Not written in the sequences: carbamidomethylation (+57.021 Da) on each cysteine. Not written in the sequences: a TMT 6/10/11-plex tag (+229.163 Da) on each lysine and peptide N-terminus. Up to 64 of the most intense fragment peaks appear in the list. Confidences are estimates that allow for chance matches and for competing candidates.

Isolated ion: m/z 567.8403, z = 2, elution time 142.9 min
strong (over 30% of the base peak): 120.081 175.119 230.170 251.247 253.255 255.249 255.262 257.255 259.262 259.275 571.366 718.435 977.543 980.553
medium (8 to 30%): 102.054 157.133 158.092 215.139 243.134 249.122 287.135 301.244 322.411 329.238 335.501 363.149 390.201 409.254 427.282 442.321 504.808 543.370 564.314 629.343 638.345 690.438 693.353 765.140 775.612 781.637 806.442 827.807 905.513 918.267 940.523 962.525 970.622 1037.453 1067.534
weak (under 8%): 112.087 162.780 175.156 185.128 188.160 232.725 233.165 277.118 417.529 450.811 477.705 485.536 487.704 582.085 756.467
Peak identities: 175.12 y1, 564.31 y4, 693.35 y5, 806.44 y6, 329.24 b1, 442.32 b2, 571.37 b3, 718.44 b4, 158.09 y1-NH3, 287.14 y2-NH3, 301.24 a1, 543.37 a3, 690.44 a4, 390.20 int LEF, 102.05 immonium E, 112.09 immonium R-NH3, 120.08 immonium F, 230.17 tag ion
Best match: VLEFLER
ID confidence: very high, 98%
Elemental formula: C50[13C]4H88N11[15N]O14
Monoisotopic mass: 1133.6647 Da
Bond coverage: 5 of 6
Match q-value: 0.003

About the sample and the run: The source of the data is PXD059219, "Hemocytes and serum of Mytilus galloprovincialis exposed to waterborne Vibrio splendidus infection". The biological material was derived from Mytilus galloprovincialis. Hemolymph pools centrifuged into hemocytes and serum; urea/thiourea/CHAPS lysis, acetone precipitation, TCEP/IAA, trypsin digestion; TMT-10plex labelling (5 control, 5 infected), high-pH reversed-phase fractionation into 8 fractions; nanoLC-MS/MS on LTQ-Orbitrap Elite. Sample details: run type: fraction series; material: hemocytes; tmt mix: 5 control and 5 Vibrio splendidus infected pools; fraction: high pH fraction 6. For digestion, trypsin was used. The mass spectrometer used for acquisition was LTQ Orbitrap Elite.